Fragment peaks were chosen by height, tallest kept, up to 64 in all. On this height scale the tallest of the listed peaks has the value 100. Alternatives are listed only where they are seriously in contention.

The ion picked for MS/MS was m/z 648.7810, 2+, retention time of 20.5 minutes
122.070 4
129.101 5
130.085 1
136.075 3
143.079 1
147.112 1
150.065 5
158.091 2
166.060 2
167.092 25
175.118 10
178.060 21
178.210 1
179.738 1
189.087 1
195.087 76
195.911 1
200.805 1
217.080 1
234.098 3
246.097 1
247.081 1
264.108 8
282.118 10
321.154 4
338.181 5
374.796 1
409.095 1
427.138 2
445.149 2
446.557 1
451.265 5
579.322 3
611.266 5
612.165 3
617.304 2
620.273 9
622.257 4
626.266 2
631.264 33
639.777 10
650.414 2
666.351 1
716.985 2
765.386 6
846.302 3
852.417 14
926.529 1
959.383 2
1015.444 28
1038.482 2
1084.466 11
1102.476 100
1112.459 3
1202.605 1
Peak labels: 175.12 y1 | 338.18 y2 | 451.27 y3 | 579.32 y4 | 765.39 y6 | 852.42 y7 | 1015.44 y8 | 1102.48 y9 | 620.27 y10^2 | 195.09 b2 | 282.12 b3 | 445.15 b4 | 846.30 b8 | 959.38 b9 | 158.09 y1-NH3 | 321.15 y2-NH3 | 1084.47 y9-H2O | 611.27 y10-H2O^2 | 264.11 b3-H2O | 427.14 b4-H2O | 167.09 a2 | 639.78 p-H2O^2 | 136.08 immonium Y
Sequence: GHSM(diox)SDAQLYR (confidence 90%)
Chemical formula: C52H81N17O20S
Theoretical neutral mass: 1295.5564 Da
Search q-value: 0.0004
Measured neutral mass: 1295.547 Da
Order taken from the database: D6-A7

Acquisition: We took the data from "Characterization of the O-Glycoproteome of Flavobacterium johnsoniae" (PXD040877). The specimen is from Flavobacterium johnsoniae UW101. The sample: strain: UW101; material: soluble fraction; extract: SDS-PAGE gel bands, trypsin digest. The digestion used trypsin. The data come from Orbitrap Fusion Lumos.